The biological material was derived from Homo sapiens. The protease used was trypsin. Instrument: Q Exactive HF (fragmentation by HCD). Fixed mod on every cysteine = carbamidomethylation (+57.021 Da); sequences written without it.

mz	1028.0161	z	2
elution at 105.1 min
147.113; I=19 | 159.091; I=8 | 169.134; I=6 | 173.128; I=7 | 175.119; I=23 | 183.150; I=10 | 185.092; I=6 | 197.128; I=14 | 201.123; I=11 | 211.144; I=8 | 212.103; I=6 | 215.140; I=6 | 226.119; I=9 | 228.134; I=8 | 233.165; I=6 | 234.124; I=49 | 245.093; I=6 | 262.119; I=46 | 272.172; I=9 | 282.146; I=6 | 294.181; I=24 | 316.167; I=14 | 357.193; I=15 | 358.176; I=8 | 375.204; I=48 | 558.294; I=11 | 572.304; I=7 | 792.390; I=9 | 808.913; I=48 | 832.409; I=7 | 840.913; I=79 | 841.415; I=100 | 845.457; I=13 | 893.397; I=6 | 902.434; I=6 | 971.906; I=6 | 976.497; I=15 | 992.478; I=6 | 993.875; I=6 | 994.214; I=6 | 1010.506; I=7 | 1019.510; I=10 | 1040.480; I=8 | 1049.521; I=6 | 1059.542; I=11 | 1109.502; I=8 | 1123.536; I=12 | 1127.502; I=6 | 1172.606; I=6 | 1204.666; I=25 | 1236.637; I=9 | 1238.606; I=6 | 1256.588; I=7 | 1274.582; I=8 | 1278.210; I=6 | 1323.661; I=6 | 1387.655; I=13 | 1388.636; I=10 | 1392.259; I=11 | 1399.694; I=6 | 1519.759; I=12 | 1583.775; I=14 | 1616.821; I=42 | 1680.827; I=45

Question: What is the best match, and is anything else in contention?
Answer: NFLPPSYLM(ox)MGFSFLFK
Confidence in the match: 95%

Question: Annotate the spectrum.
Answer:
y1: 147.11
int. LP-CO: 183.15
int. PS: 185.09
int. LP: 211.14
a2: 234.12
b2-NH3: 245.09
b2: 262.12
int. PPS: 282.15
y2: 294.18
b3-H2O: 357.19
b3-NH3: 358.18
b3: 375.20
int. PPSYL: 558.29
y13^2+: 792.39
y14-CH4SO^2+: 808.91
y14-NH3^2+: 832.41
y14^2+: 840.91
y14^2+ 13C: 841.42
y7: 845.46
y8: 976.50
precursor-NH3^2+: 1019.51
y9-CH4SO: 1059.54
y9: 1123.54
y11: 1399.69
y13: 1583.78
y14-CH4SO: 1616.82
y14: 1680.83

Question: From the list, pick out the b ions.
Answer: b2 and b3.

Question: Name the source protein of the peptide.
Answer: Ribosome quality control complex subunit NEMF (NEMF, O60524), residues 642 to 658.

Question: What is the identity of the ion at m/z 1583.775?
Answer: The peak at m/z 1583.775 is the ion y13, which here means the last 13 residues (PSYLMMGFSFLFK), charge 1+.